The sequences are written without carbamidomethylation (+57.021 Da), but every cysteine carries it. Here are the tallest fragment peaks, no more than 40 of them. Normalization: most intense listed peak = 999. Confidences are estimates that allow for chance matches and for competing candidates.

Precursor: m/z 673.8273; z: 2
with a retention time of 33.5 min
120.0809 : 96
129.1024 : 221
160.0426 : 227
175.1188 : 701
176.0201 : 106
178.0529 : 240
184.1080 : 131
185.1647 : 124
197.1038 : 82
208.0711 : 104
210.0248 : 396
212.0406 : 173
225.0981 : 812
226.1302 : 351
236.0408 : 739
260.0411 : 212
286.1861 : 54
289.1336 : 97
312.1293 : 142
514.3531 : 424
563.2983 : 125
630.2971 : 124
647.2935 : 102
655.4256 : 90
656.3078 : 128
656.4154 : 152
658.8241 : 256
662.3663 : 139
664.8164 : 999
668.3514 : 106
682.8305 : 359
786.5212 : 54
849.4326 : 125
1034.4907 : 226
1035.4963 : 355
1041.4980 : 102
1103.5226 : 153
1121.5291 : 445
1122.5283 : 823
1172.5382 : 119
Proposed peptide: S(-h2o)RSGEGEVSGLMR
Confidence in the match: 0.85
PTMs: dehydration on S1 | Calculated monoisotopic mass: 1345.6408 Da | Share of listed intensity explained: 24% | Cleavages seen: 6 of 12 | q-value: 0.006 | Source protein: Transcription intermediary factor 1-beta (TRIM28, Q13263) | Residues: 471-483 | Taxon: Homo sapiens | Measured neutral mass: 1345.640 Da | Residues the ladder does not order: S1-R2, G4-E7, S9-L11
Peak assignments: 175.1188 (y1+); 1121.5291 (y11+); 226.1302 (b2+); 1034.4907 (y10+); 1103.5226 (y11-H2O+); 662.3663 (y6+); 563.2983 (y5+); 1172.5382 (b12+); 1041.4980 (b11+); 289.1336 (y2-NH3+)

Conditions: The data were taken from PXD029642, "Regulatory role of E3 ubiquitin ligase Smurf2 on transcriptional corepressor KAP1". Sample species: Homo sapiens. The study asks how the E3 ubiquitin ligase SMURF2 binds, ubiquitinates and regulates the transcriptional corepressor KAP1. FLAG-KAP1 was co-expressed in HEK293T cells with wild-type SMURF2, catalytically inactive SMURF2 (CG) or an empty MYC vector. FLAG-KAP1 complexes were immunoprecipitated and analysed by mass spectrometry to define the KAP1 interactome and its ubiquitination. The sample: strain: HEK293T; material: cells; genotype: FLAG-KAP1 overexpression. The proteins were cleaved with trypsin. Instrument and fragmentation method: Q Exactive, HCD.